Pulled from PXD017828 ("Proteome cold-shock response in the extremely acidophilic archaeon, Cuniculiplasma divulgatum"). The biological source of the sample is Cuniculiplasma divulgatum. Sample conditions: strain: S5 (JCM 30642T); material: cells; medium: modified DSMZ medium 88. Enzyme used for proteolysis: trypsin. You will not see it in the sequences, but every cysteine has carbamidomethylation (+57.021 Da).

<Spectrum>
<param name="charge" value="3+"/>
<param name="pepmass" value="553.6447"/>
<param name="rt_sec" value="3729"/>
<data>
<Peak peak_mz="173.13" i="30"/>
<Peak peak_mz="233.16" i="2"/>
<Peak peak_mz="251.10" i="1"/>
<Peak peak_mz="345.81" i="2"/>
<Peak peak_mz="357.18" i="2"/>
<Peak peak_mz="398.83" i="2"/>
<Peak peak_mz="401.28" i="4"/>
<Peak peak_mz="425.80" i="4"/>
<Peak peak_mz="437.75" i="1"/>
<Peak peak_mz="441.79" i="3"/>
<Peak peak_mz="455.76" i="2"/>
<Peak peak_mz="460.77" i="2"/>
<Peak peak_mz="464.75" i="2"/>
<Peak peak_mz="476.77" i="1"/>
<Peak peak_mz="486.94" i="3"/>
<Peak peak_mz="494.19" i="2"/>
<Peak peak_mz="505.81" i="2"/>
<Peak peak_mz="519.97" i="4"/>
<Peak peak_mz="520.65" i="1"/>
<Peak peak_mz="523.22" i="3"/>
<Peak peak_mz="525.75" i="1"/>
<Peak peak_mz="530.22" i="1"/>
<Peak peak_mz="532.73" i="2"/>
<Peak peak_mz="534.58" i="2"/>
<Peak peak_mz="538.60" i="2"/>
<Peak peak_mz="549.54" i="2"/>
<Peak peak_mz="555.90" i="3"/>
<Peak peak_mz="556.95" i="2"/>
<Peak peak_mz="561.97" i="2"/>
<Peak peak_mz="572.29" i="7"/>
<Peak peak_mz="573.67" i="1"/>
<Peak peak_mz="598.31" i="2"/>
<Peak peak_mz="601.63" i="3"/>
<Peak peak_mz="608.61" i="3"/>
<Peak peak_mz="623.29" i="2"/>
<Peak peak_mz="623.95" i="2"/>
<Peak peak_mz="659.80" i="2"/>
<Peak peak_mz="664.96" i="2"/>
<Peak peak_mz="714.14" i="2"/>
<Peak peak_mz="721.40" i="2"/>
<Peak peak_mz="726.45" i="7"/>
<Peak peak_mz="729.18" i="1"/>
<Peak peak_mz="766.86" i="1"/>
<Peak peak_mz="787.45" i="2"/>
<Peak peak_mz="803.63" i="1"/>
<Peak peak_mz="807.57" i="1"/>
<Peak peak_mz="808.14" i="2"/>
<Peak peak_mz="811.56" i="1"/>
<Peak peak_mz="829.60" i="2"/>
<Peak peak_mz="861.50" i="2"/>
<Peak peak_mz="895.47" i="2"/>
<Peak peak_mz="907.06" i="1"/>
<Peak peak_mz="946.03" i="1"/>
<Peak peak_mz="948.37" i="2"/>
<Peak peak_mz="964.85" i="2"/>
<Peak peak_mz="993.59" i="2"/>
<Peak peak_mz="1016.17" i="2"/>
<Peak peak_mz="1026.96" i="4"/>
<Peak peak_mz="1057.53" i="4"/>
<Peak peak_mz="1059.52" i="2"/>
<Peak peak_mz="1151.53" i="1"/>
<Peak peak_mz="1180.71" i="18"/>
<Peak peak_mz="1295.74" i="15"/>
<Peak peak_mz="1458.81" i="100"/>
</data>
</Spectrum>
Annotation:
- y3 +IIR, 401.28
- y6 +PLD, 726.45
- y7²⁺ +R, 441.79
- y8²⁺ +Q, 505.81
- y10 +GI, 1180.71
- y11 +D, 1295.74
- y12 +Y, 1458.81
- y12³⁺, 486.94
- y8-NH3, 993.59
- y12-NH3²⁺, 721.40
- a2, 173.13
Peptide: SIYDGIQRPLDIIR
Certainty: secure
Formula: C74H123N21O22 | Precursor error: -1.7 ppm | Intensity explained: 63% | Cleavages seen: 7 of 13 | From protein: A-type ATP synthase subunit A (atpA, A0A1N5S1F9) | Position in protein: 80-93 | Species: Cuniculiplasma divulgatum | Neutral mass: 1657.912 Da | Residues whose order the peaks leave open: S1-I2, G5-I6, P9-D11, I12-R14